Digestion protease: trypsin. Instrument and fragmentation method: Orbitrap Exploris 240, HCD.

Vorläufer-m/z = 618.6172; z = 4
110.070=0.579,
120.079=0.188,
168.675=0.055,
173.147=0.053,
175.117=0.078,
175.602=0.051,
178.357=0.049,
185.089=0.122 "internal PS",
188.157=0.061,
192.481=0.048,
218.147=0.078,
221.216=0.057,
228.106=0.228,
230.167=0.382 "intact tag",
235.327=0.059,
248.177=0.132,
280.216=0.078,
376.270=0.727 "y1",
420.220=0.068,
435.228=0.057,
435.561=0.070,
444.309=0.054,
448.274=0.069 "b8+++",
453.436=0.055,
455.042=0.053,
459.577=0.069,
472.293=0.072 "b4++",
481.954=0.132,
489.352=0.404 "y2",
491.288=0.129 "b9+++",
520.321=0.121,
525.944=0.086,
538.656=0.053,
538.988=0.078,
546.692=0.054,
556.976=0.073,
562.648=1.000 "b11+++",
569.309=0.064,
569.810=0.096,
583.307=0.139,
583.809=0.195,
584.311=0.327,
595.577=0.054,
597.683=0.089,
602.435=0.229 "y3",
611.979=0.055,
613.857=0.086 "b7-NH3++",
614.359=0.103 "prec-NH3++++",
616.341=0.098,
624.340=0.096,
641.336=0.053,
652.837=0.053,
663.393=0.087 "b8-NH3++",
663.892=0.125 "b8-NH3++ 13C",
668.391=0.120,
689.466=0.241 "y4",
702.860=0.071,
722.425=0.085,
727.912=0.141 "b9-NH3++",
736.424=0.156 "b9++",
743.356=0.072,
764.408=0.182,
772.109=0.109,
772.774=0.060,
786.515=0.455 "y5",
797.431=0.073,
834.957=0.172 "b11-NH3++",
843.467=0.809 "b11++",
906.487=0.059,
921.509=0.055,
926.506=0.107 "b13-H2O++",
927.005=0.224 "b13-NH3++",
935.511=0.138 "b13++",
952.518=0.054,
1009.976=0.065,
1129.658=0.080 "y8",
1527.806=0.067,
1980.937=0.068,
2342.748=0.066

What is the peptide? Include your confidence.
[+229.1629]-K[+229.1629]NLESRGVEVDPSLIK[+229.1629] (confidence 99%)